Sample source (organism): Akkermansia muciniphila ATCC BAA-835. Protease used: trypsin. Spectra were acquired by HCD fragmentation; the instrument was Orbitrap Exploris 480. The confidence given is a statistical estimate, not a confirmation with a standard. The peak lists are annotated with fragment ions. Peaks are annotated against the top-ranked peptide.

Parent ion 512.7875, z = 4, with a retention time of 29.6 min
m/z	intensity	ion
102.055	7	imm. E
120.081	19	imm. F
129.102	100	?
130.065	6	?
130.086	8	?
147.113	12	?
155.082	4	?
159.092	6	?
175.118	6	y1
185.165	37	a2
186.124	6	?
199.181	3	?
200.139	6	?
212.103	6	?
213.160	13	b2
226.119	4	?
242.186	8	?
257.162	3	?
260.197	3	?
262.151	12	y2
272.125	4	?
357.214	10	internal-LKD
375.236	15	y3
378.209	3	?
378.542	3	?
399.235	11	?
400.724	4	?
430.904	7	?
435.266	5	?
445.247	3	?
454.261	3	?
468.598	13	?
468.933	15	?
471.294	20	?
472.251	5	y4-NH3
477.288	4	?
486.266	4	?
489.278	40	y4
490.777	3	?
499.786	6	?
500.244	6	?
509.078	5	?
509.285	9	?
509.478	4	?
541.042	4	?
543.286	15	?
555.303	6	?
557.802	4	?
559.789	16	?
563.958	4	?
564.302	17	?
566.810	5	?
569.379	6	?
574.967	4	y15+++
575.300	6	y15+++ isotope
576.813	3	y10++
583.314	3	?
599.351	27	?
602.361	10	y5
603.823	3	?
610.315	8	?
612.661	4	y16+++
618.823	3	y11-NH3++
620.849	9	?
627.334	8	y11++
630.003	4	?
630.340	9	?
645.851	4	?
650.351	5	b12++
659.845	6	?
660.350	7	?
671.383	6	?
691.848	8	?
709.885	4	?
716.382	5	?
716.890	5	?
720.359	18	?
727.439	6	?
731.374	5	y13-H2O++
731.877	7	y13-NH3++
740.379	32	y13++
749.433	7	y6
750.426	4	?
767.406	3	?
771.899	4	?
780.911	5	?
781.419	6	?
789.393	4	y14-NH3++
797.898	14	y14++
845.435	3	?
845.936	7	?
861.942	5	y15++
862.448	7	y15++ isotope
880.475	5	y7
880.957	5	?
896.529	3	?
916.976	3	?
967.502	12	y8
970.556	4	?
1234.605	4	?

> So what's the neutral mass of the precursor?
In daltons, 2047.121, from (m/z − 1.00728) × 4.

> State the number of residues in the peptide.
Length: 18 residues.

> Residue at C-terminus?
R, arginine.

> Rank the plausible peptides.
VILKDPETGKSMFLNLSR
Confidence: 0.99

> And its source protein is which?
DUF58 domain-containing protein (Amuc_1780, B2UMP2), residues 224 to 241.